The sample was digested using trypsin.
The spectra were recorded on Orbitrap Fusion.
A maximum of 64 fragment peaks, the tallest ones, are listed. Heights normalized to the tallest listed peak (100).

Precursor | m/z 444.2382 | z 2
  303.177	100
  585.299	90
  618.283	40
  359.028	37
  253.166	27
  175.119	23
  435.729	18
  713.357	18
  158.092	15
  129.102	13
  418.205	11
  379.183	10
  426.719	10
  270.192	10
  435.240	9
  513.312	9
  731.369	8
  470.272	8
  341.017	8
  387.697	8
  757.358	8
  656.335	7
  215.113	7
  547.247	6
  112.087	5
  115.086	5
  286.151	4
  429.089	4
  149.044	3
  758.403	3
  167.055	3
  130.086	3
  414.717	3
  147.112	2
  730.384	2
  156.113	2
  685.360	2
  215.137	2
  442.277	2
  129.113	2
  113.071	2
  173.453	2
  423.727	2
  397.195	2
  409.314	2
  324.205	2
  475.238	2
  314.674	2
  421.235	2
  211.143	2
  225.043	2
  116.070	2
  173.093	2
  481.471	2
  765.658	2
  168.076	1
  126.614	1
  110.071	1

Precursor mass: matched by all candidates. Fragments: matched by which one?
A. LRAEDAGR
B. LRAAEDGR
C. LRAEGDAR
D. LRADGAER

Choice A, LRAEDAGR. Tally of matched b and y ions: 11 for A, 7 for B, 8 for C and 6 for D.

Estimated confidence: 99%
Peak labels:
imm. R-NH3 112.087
imm. R 129.113
y1-NH3 158.092
y1 175.119
y2-NH3 215.113
b2-NH3 253.166
b2 270.192
y3-NH3 286.151
y3 303.177
b3-NH3 324.205
y7-NH3++ 379.183
y7++ 387.697
y4 418.205
parent-NH3++ 435.729
a4 442.277
b4 470.272
y5 547.247
b5 585.299
y6 618.283
b6 656.335
a7 685.360
b7 713.357
y7-NH3 757.358